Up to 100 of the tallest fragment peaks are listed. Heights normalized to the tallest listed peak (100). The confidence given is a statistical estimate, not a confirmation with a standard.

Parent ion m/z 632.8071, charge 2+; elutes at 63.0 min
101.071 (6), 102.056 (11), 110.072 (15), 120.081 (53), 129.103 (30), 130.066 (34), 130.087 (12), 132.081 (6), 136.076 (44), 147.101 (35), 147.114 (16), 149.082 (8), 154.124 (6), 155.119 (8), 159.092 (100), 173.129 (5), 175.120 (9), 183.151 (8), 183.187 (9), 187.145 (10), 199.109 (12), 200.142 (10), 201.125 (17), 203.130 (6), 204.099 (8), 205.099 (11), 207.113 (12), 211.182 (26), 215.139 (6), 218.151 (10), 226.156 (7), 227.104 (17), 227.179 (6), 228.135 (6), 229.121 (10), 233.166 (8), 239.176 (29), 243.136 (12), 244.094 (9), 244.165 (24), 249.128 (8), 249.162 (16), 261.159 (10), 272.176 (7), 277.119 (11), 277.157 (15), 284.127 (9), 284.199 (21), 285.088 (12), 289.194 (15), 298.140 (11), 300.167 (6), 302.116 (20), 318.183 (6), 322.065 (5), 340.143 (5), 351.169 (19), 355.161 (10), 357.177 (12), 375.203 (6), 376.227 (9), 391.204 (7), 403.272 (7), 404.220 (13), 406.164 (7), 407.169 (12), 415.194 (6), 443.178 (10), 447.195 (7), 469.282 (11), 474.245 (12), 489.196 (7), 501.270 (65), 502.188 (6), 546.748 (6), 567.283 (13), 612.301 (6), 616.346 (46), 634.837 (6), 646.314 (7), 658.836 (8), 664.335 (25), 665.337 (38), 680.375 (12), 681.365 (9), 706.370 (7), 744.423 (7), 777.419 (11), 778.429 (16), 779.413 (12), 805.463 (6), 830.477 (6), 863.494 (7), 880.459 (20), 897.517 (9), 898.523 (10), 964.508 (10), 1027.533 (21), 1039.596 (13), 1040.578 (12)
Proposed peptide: WDWIYPGEAK (99%)
Formula: C62H81N13O16; Calculated monoisotopic mass: 1263.5924 Da; Error: +5.7 ppm; Share of listed intensity explained: 28%; Cleavages seen: 7 of 9; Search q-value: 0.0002; Taxon: Saccharomyces cerevisiae; Order not fixed by the main ion series: W1-D2, G7-E8
Explained peaks:
ion	m/z
imm E	102.056
y1-H2O	129.103
y1-NH3	130.087
imm Y	136.076
y1	147.114
imm W	159.092
y2-H2O	200.142
y2-NH3	201.125
y2	218.151
internal PGE	284.127
b2	302.116
internal PGEA	355.161
y4	404.220
y5	501.270
y6	664.335
y7	777.419

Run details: Taxonomy: Saccharomyces cerevisiae. Sample conditions: material: mitochondria; genotype: wild type; method: Orbitrap Exploris 480, DDA positive mode. Enzymatic digestion was performed using trypsin. Fragmentation: HCD.